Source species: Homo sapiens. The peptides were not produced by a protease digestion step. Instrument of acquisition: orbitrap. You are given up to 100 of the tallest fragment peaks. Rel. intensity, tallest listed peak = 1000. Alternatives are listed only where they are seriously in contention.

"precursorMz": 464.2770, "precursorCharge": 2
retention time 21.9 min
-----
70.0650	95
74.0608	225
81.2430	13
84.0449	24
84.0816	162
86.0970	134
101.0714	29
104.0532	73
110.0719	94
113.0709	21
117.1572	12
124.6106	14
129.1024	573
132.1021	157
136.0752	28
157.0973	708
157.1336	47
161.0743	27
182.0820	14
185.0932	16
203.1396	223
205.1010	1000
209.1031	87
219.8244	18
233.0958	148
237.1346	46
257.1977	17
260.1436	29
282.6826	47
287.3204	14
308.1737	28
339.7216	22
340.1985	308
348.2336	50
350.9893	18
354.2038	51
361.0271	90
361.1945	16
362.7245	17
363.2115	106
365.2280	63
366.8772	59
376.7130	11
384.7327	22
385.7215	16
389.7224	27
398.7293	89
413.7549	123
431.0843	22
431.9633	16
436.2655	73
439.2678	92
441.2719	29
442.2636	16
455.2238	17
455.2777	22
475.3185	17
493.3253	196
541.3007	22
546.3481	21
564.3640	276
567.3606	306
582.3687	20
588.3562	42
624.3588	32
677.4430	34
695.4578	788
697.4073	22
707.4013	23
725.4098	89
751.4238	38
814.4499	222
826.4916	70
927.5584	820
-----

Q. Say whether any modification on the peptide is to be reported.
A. Negative.

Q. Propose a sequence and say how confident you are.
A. TMKKVHAL (99%)

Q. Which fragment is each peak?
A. 74.0608 a1+, 84.0816 immonium K-NH3, 86.0970 immonium L/I, 104.0532 immonium M, 110.0719 immonium H, 132.1021 y1+, 203.1396 y2+, 205.1010 a2+, 209.1031 HA internal, 233.0958 b2+, 237.1346 VH internal, 257.1977 KK internal, 260.1436 MK internal, 308.1737 VHA internal, 339.7216 y6-NH3++, 340.1985 y3+, 348.2336 y6++, 354.2038 b6-H2O++, 361.1945 b3+, 363.2115 b6++, 365.2280 KVH internal, 389.7224 b7-H2O++, 398.7293 b7++, 413.7549 y7++, 436.2655 KVHA internal, 439.2678 y4+, 455.2777 precursor-H2O++, 493.3253 KKVH internal, 567.3606 y5+, 588.3562 b5+, 695.4578 y6+, 707.4013 b6-H2O+, 725.4098 b6+, 826.4916 y7+

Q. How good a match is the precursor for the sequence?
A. m/z (calc) = 464.2759; error = +2.5 ppm.

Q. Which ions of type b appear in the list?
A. b2, b3, b5, b6 and b7.

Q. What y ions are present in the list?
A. y1, y2, y3, y4, y5, y6 and y7.